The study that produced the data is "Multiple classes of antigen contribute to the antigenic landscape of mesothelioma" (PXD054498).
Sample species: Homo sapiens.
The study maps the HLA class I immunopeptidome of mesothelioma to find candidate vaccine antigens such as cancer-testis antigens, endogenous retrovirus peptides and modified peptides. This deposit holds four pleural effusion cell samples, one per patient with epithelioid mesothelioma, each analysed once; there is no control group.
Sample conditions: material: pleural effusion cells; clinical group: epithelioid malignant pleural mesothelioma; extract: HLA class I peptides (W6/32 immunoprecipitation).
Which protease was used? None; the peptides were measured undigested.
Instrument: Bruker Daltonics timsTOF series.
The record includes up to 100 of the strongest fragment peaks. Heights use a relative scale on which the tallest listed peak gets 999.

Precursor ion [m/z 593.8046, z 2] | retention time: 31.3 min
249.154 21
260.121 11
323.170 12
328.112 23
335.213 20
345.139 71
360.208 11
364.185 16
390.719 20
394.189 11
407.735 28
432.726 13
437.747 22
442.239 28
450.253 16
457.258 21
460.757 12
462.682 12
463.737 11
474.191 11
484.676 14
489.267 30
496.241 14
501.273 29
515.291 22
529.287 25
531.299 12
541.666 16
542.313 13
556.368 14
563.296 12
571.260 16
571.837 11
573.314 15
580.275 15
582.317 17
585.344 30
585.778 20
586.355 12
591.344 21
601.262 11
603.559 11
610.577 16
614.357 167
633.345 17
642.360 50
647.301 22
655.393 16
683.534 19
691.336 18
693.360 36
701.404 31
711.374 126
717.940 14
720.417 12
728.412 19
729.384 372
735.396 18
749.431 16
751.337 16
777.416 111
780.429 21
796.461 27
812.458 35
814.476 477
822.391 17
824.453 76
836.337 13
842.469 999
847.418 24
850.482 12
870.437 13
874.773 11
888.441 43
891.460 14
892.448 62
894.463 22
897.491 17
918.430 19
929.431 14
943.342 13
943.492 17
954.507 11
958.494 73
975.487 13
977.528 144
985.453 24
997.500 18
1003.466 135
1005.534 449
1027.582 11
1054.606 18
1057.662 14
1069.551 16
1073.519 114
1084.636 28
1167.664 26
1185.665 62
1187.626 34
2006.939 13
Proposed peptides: {"IDGRSISLYY": "99%"}
Mods: none
Molecular formula: C54H83N13O17
Error: -7.0 ppm
Bonds covered: 7 of 9
From protein: Nucleolin (NCL, P19338)
Taxon: Homo sapiens
Observed mass: 1185.595 Da
Residues the ladder does not order: G3-R4, S5-I6
Interpreted peaks: 345.139 y2 | 958.494 y8 | 1073.519 y9 | 442.239 b4 | 642.360 b6 | 729.384 b7 | 842.469 b8 | 1005.534 b9 | 711.374 b7-H2O | 824.453 b8-H2O | 614.357 a6 | 814.476 a8 | 977.528 a9 | 364.185 internal-SLY